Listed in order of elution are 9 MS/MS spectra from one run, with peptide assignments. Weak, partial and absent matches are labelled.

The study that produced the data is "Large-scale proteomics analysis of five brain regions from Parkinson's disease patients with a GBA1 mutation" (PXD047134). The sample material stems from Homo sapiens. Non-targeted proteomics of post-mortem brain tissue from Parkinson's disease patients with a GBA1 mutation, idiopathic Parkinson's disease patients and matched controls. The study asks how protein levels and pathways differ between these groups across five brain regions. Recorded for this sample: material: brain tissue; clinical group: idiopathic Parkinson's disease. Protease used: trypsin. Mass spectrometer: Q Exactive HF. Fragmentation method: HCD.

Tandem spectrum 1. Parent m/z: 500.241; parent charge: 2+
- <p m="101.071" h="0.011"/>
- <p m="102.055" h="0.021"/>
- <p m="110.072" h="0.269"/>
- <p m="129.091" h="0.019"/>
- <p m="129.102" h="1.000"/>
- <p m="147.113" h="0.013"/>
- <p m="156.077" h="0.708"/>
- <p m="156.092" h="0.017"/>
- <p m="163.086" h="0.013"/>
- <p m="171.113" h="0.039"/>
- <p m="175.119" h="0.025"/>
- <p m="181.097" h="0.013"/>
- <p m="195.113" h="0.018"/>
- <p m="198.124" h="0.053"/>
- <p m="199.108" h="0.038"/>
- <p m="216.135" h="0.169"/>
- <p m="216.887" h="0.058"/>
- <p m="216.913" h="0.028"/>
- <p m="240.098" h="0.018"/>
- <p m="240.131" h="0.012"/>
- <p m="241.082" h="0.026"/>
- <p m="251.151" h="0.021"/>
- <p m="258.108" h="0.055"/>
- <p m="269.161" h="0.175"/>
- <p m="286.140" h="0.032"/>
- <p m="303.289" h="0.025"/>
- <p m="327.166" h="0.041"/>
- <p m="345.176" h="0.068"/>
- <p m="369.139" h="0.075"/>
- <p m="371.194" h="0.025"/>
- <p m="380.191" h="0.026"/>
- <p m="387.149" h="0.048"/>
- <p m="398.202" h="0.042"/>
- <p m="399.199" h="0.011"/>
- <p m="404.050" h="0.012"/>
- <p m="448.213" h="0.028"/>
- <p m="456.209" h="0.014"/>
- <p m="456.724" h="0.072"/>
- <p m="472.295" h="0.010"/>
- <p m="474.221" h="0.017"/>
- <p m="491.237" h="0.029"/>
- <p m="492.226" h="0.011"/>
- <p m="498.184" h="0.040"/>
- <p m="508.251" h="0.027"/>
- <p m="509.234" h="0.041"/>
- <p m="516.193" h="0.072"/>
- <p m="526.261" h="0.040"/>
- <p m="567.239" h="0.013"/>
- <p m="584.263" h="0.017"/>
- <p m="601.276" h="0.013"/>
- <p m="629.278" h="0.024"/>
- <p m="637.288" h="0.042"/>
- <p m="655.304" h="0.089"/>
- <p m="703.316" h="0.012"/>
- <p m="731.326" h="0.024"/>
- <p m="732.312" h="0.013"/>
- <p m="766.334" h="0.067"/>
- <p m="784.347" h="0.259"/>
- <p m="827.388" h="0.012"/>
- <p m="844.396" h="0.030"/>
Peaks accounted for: 156.077 is y1, 269.161 is y2, 398.202 is y3, 526.261 is y4, 655.304 is y5, 784.347 is y6, 456.724 is y7++, 216.135 is b2, 345.176 is b3, 474.221 is b4, 731.326 is b6, 844.396 is b7, 251.151 is y2-H2O, 380.191 is y3-H2O, 508.251 is y4-H2O, 509.234 is y4-NH3, 637.288 is y5-H2O, 766.334 is y6-H2O, 448.213 is y7-NH3++, 198.124 is b2-H2O, 199.108 is b2-NH3, 327.166 is b3-H2O, 456.209 is b4-H2O, 584.263 is b5-H2O, 491.237 is prec-H2O++, 240.098 is int. EQ-H2O, 258.108 is int. EQ, 369.139 is int. EEQ-H2O, 371.194 is int. QEL, 387.149 is int. EEQ, 516.193 is int. EEQE, 101.071 is imm Q, 102.055 is imm E, 110.072 is imm H
Peptide call: SKEEQELH (0.99)
Elemental formula: C41H66N12O17
Calculated monoisotopic mass: 998.4669 Da
Cleavages seen: 7 of 7
Neutral mass: 998.467 Da

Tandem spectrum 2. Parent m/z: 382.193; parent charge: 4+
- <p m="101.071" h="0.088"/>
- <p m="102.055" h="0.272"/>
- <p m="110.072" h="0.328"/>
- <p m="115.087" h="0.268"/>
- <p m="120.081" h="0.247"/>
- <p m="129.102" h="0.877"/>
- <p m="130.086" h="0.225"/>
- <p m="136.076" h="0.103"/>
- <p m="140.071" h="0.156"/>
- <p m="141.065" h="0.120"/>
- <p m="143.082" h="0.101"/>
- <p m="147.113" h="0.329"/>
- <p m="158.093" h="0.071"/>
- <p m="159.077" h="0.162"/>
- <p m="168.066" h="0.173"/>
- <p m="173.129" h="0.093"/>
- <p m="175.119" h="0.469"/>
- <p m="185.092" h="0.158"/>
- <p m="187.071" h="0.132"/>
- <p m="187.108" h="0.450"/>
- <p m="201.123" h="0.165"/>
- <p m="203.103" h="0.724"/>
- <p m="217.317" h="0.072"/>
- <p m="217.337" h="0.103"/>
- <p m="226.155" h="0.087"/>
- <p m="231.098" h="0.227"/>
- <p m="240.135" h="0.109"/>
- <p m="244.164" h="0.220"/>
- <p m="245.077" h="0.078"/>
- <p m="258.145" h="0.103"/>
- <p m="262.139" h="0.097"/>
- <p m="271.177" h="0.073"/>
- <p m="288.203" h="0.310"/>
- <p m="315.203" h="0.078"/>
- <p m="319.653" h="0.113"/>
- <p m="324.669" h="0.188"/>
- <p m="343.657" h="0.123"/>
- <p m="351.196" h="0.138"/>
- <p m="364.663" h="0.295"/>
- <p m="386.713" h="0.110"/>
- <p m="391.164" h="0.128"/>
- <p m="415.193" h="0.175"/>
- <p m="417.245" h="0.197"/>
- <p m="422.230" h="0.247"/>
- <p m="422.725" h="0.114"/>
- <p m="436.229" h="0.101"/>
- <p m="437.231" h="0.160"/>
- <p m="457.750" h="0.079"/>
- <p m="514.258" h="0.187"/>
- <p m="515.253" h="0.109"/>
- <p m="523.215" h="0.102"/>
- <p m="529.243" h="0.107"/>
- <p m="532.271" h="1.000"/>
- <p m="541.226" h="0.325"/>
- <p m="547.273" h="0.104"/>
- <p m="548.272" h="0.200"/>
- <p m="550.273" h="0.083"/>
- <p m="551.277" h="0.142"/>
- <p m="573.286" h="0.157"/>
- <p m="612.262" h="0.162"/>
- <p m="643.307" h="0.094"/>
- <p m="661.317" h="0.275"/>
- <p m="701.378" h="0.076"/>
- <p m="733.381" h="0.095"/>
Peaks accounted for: 147.113 is y1, 244.164 is y2, 315.203 is y3, 573.286 is y5, 701.378 is y6, 351.196 is y6++, 386.713 is y7++, 258.145 is y7+++, 422.230 is y8++, 457.750 is y9++, 187.071 is b2, 541.226 is b5, 612.262 is b6, 129.102 is y1-H2O, 130.086 is y1-NH3, 226.155 is y2-H2O, 523.215 is b5-H2O, 102.055 is a1, 159.077 is a2, 271.177 is int. AAK
Peptide call: EGEKD(-18.01)AAAAKEEAPK (0.45); alternatively EGE(-18.01)KDAAAAKEEAPK (0.35); alternatively E(-18.01)GEKDAAAAKEEAPK (0.05)
The site of the modification is ambiguous.
Neutral mass: 1524.743 Da

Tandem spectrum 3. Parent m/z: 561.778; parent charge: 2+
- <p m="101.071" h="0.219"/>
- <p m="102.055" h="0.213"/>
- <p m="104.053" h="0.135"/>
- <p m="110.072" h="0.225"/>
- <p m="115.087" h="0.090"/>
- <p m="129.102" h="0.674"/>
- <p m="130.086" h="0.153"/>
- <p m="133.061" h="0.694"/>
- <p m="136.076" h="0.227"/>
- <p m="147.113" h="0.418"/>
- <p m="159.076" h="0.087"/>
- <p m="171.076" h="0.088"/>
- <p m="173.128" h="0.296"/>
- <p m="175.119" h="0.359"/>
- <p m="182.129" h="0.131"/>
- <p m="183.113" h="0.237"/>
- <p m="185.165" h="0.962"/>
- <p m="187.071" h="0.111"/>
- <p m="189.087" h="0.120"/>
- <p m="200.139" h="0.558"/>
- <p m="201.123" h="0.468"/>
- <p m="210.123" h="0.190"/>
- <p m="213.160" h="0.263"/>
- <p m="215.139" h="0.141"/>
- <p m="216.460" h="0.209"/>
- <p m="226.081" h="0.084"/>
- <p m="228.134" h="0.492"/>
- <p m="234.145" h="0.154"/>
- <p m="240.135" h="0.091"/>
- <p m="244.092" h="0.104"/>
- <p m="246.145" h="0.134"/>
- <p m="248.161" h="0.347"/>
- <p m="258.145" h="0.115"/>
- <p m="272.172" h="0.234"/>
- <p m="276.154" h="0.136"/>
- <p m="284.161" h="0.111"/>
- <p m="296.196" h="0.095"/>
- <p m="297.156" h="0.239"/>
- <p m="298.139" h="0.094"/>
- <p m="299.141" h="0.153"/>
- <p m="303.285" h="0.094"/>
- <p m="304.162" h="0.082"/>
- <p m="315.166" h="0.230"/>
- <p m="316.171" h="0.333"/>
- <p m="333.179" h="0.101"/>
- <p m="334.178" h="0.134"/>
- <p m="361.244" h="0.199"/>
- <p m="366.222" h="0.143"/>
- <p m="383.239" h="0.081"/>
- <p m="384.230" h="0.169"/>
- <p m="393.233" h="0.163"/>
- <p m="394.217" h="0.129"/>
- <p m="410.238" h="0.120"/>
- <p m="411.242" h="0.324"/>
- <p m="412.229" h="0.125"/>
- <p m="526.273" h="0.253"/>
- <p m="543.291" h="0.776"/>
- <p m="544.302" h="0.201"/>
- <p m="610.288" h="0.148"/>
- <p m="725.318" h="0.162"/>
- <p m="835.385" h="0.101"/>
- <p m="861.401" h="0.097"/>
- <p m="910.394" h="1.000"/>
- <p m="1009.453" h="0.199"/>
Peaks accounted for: 147.113 is y1, 610.288 is y6, 725.318 is y7, 910.394 is y9, 1009.453 is y10, 213.160 is b2, 129.102 is y1-H2O, 130.086 is y1-NH3, 185.165 is a2, 101.071 is imm Q, 104.053 is imm M
Peptide call: IVGQN(+0.98)SGTSMK (0.98)
Elemental formula: C45H79N13O18S
Calculated monoisotopic mass: 1121.5387 Da
Cleavages seen: 5 of 10
Neutral mass: 1121.541 Da

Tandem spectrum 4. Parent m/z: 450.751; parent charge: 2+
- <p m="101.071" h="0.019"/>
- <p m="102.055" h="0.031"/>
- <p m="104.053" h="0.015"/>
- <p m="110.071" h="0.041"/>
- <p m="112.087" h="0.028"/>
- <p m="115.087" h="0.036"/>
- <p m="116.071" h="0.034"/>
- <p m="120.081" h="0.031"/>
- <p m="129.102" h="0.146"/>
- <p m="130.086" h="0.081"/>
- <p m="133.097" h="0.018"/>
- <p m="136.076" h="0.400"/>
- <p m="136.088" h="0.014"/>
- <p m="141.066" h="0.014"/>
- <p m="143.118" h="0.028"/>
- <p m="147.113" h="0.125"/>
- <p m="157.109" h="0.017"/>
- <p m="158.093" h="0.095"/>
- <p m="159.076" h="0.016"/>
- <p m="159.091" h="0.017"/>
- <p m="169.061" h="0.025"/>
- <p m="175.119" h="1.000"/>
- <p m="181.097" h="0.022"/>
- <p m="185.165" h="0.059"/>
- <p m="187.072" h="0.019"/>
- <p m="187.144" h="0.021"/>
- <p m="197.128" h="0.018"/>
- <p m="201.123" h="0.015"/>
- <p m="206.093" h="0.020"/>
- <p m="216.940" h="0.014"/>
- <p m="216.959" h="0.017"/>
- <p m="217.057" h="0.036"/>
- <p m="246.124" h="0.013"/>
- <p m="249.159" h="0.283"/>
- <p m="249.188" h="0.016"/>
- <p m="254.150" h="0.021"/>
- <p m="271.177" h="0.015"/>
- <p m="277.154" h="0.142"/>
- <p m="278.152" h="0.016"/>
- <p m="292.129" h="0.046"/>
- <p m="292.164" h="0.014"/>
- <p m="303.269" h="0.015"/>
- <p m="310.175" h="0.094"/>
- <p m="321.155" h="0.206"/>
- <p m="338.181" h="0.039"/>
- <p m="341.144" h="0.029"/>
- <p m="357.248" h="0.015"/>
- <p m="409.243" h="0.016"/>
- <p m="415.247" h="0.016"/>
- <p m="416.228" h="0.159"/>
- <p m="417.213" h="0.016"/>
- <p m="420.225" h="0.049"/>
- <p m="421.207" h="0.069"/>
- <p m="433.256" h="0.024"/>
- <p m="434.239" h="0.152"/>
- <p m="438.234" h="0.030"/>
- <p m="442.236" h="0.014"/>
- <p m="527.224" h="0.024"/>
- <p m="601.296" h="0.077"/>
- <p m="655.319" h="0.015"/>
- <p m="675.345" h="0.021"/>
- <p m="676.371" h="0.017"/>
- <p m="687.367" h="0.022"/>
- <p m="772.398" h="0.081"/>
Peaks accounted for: 147.113 is y1, 675.345 is y5, 772.398 is y6, 655.319 is b5, 129.102 is y1-H2O, 130.086 is y1-NH3, 442.236 is prec-NH3++, 101.071 is imm Q, 159.091 is imm W
Peptide call: KPDQWVK (0.55); alternatively KEPWNVK (0.10)
The fragments do not clearly separate these candidates.
Neutral mass: 899.487 Da

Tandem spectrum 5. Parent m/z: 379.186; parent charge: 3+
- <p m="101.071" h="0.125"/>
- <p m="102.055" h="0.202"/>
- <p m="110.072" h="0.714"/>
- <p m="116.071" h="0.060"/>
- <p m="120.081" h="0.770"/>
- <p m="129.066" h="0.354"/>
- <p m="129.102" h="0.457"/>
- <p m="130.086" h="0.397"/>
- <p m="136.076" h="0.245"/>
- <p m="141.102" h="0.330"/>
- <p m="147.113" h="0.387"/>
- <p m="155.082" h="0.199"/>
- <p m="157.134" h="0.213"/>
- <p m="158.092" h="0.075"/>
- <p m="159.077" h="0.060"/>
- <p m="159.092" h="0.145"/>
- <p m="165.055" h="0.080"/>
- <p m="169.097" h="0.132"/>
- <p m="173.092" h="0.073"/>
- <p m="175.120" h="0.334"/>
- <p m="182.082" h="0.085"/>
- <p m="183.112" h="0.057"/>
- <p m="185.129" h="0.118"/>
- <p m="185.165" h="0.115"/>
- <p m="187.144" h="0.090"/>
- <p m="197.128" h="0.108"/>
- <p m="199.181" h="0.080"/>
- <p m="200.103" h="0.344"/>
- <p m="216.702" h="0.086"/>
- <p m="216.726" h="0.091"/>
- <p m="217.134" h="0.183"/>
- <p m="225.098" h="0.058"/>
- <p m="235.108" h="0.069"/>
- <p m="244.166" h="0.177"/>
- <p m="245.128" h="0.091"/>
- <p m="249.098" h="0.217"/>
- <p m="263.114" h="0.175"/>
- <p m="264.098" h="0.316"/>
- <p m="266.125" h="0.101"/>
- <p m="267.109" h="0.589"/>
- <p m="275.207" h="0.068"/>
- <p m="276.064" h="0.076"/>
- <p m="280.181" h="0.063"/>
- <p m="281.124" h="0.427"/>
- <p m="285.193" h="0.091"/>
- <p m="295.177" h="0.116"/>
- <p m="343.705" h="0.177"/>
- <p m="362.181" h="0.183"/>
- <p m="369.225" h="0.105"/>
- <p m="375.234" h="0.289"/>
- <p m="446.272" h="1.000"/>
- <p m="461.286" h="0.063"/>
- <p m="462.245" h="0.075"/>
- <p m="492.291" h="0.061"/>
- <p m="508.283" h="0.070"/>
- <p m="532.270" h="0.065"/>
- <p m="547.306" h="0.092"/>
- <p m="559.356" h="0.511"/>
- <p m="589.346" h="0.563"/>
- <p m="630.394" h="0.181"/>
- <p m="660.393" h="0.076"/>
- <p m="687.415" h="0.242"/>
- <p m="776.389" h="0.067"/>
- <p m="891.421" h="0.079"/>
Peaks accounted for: 147.113 is y1, 275.207 is y2, 461.286 is y3, 776.389 is y6, 891.421 is y7, 245.128 is b2, 129.102 is y1-H2O, 130.086 is y1-NH3, 217.134 is a2, 102.055 is imm E, 120.081 is imm F, 159.092 is imm W
Peptide call: PFDGEEWKK (0.80)
Neutral mass: 1134.536 Da

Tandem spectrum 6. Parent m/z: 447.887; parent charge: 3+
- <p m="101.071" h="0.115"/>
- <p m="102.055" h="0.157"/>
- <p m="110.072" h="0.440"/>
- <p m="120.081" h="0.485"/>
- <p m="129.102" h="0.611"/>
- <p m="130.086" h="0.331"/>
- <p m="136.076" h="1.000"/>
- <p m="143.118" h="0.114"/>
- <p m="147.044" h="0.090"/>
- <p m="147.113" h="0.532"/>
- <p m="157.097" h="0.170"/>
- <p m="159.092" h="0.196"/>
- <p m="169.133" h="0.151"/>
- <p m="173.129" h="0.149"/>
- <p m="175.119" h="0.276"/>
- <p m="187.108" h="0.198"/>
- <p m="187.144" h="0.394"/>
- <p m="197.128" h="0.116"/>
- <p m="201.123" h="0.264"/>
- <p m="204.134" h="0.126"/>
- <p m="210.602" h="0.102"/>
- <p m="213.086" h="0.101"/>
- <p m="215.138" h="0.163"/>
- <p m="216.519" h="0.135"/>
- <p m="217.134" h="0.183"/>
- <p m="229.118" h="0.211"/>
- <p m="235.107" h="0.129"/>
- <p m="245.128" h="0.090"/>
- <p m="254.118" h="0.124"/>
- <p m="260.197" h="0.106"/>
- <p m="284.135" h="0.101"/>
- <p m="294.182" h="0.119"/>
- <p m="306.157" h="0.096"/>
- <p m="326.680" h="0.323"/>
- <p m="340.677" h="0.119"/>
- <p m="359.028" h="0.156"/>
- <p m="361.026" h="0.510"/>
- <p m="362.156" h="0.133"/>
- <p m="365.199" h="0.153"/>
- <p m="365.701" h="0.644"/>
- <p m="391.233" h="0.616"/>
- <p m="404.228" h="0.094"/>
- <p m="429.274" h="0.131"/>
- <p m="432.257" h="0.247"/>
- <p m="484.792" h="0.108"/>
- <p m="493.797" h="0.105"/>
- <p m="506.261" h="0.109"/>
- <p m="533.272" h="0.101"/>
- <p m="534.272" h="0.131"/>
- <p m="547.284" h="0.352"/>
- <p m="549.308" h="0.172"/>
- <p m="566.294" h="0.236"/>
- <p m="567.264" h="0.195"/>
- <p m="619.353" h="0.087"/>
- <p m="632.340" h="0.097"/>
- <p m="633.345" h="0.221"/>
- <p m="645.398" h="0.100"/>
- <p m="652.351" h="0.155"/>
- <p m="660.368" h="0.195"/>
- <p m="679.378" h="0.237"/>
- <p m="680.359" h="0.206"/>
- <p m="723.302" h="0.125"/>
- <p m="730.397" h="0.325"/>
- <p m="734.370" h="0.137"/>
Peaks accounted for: 147.113 is y1, 294.182 is y2, 391.233 is y3, 506.261 is y4, 619.353 is y5, 734.370 is y6, 306.157 is b3, 210.602 is b4++, 254.118 is b5++, 723.302 is b7, 362.156 is b7++, 129.102 is y1-H2O, 130.086 is y1-NH3, 110.072 is imm H, 120.081 is imm F
Peptide call: PAHNSTDLDPFK (0.99)
Elemental formula: C59H88N16O20
Calculated monoisotopic mass: 1340.6361 Da
Cleavages seen: 9 of 11
Neutral mass: 1340.639 Da

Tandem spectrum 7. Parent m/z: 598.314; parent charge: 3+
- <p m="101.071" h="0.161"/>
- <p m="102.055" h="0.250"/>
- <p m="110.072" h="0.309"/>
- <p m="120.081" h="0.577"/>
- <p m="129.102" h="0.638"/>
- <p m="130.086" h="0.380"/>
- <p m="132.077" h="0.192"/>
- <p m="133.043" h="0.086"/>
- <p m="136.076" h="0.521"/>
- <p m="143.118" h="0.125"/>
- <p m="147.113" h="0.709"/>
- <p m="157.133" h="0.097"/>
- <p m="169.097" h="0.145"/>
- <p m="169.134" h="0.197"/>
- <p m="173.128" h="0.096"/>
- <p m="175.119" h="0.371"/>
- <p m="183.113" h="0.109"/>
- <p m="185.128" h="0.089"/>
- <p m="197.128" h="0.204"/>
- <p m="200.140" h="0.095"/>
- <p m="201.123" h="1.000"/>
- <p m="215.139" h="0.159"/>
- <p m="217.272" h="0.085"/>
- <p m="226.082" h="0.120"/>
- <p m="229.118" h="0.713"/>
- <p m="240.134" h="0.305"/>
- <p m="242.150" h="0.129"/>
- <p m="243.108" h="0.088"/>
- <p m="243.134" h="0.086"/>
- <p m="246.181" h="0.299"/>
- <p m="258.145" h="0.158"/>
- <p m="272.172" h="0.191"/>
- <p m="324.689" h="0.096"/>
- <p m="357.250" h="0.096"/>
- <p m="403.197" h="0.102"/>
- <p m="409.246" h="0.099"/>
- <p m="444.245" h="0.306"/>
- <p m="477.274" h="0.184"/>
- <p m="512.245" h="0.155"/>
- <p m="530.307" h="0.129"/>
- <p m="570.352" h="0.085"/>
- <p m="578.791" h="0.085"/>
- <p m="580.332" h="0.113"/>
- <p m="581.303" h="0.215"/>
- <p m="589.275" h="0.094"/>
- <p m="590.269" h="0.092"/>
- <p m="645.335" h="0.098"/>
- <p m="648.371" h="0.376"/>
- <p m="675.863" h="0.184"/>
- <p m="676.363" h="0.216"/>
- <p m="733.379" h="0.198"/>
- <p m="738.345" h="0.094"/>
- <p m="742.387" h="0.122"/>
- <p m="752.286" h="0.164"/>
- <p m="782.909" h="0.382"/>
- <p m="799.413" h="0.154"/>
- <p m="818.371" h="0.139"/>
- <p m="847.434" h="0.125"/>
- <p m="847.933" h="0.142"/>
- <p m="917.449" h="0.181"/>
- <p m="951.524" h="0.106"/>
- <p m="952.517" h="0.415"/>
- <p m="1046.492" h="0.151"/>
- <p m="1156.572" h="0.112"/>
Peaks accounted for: 147.113 is y1, 246.181 is y2, 409.246 is y3, 648.371 is y6, 324.689 is y6++, 951.524 is y9, 675.863 is y12++, 733.379 is y13++, 782.909 is y14++, 847.434 is y15++, 229.118 is b2, 1046.492 is b9, 129.102 is y1-H2O, 130.086 is y1-NH3, 201.123 is a2, 169.097 is int. PA, 169.134 is int. VP-CO, 197.128 is int. VP, 240.134 is int. PAA, 403.197 is int. PAAY, 101.071 is imm Q, 102.055 is imm E, 120.081 is imm F, 136.076 is imm Y, 676.363 is y12++ 13C, 847.933 is y15++ 13C
Peptide call: VEVN(+0.98)DRQGFVPAAYVK (0.95)
Elemental formula: C81H125N21O25
Calculated monoisotopic mass: 1791.9155 Da
Cleavages seen: 10 of 15
Neutral mass: 1791.920 Da

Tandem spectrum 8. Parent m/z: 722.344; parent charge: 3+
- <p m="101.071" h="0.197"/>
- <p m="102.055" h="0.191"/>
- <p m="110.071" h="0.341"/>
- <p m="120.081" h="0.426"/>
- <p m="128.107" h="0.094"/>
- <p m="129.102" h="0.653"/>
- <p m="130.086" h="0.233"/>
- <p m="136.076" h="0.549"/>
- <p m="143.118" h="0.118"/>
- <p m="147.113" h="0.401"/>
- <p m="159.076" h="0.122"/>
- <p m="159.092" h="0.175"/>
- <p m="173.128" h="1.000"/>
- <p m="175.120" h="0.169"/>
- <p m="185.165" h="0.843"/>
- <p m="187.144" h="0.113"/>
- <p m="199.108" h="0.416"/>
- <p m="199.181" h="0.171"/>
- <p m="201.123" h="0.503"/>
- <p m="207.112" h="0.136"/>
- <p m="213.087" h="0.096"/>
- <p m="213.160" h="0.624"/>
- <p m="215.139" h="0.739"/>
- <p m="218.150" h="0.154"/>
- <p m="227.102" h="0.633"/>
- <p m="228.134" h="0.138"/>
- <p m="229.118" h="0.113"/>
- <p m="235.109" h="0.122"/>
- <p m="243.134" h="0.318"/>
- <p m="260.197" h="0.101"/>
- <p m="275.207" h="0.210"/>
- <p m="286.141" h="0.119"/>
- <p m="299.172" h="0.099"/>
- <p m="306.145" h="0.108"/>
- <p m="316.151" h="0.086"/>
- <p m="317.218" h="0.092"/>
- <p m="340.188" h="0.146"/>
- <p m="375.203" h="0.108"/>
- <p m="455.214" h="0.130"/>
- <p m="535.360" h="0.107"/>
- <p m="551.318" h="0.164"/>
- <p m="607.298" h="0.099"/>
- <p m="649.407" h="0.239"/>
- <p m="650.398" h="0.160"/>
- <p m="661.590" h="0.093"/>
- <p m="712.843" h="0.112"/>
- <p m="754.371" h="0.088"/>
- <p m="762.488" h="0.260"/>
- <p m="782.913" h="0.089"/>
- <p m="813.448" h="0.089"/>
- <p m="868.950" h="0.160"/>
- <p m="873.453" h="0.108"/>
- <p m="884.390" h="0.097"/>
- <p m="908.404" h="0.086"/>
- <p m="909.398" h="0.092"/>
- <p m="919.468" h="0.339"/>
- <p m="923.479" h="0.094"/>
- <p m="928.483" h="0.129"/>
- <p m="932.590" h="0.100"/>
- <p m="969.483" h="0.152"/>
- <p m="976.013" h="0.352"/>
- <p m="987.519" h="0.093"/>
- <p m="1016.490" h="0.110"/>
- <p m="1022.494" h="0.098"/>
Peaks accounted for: 147.113 is y1, 218.150 is y2, 317.218 is y3, 551.318 is y5, 813.448 is y7, 928.483 is y8, 201.123 is b2, 129.102 is y1-H2O, 130.086 is y1-NH3, 173.128 is a2, 306.145 is int. SFA, 120.081 is imm F, 136.076 is imm Y
Peptide call: SISFASGGDPDTTDYVAYVAK picked at isotope +1 (0.90)
Elemental formula: C96H142N22O35
Calculated monoisotopic mass: 2163.0008 Da
Cleavages seen: 7 of 20
Neutral mass: 2164.010 Da (M+1 peak)

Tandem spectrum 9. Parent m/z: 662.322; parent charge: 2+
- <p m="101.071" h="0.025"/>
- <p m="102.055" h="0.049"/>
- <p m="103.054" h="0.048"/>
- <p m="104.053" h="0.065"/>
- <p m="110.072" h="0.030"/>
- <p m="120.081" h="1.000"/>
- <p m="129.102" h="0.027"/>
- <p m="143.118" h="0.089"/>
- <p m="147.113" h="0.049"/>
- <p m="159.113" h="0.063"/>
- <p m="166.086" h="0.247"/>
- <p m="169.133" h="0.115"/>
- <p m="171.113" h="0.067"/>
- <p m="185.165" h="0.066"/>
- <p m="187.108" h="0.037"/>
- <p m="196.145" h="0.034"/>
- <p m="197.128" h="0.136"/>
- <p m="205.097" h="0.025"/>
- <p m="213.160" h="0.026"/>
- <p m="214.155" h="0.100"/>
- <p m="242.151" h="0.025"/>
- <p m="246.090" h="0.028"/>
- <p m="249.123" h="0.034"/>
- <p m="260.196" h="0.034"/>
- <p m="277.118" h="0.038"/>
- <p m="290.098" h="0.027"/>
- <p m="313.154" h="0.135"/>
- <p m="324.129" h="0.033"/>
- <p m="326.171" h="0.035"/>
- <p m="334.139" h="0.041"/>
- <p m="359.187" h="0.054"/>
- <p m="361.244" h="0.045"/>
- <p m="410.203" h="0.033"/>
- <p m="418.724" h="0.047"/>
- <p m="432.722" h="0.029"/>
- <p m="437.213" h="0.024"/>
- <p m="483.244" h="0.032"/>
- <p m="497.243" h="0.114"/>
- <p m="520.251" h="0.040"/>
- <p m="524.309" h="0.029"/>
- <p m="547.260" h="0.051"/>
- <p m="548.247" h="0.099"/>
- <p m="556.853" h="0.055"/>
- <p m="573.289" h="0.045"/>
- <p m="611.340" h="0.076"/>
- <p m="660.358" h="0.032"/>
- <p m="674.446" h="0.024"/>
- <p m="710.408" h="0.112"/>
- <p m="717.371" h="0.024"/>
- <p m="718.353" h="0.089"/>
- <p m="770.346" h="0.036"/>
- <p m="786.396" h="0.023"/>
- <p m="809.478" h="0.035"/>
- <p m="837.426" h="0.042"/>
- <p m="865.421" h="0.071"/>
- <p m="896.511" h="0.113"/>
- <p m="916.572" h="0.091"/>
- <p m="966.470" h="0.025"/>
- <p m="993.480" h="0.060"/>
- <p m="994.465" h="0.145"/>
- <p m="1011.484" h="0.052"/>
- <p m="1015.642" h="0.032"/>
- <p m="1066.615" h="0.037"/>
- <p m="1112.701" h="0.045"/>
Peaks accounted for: 166.086 is y1, 313.154 is y2, 242.151 is b2, 1011.484 is b9, 410.203 is b4-H2O, 547.260 is b5-H2O, 548.247 is b5-NH3, 660.358 is b6-H2O, 717.371 is b7-H2O, 718.353 is b7-NH3, 359.187 is b7-H2O++, 865.421 is b8-NH3, 432.722 is b8-H2O++, 993.480 is b9-H2O, 994.465 is b9-NH3, 497.243 is b9-H2O++, 101.071 is a1, 214.155 is a2, 143.118 is int. LG-CO, 171.113 is int. LG, 205.097 is int. GF, 249.123 is int. FE-CO, 277.118 is int. FE, 324.129 is int. ADH, 334.139 is int. GFE, 437.213 is int. LADH, 102.055 is imm E, 110.072 is imm H, 120.081 is imm F
Peptide call: QLADHLGFEFF (0.65)
Neutral mass: 1322.629 Da